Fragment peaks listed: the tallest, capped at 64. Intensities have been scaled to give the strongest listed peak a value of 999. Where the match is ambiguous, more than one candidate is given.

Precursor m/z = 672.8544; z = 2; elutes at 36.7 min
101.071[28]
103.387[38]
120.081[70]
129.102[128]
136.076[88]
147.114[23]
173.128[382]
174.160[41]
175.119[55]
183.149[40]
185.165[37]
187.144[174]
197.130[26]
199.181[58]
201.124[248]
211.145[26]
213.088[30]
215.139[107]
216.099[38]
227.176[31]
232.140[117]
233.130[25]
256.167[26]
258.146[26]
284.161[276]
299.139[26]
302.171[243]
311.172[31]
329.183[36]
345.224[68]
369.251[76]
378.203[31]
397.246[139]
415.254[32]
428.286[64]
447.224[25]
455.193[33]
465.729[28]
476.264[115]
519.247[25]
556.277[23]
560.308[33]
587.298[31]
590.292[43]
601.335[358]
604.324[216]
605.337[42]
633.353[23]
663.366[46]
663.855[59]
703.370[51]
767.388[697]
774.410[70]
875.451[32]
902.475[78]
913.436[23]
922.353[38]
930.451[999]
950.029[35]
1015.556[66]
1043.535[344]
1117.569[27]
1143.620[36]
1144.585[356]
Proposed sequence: SLTLYYQMIGR - 0.99
Calculated monoisotopic mass: 1343.6908 Da | Precursor error: +2.6 ppm | Matched intensity: 71% | Backbone bonds with an ion: 9 of 10 | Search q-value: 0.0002 | Protein: Type III restriction protein res subunit (Celly_2794, F0RB34) | Location: 330-340 | Taxon: Cellulophaga lytica
Ions assigned:
101.071 Q immonium
136.076 Y immonium
173.128 a2
175.119 y1
187.144 internal LT-CO
197.130 internal LT-H2O
201.124 b2
215.139 internal LT
232.140 y2
284.161 b3-H2O
302.171 b3
345.224 y3
378.203 internal TLY
397.246 b4-H2O
415.254 b4
455.193 internal YYQ
465.729 y7²⁺
476.264 y4
560.308 b5-H2O
587.298 y5-NH3
604.324 y5
767.388 y6
930.451 y7
1043.535 y8
1144.585 y9

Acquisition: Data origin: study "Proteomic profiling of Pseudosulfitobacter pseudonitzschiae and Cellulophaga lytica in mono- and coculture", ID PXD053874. The study's record names Cellulophaga lytica and Pseudosulfitobacter pseudonitzschiae. Enzymatic digestion was performed using trypsin. Fragment spectra were generated by HCD and measured on Orbitrap Exploris 480.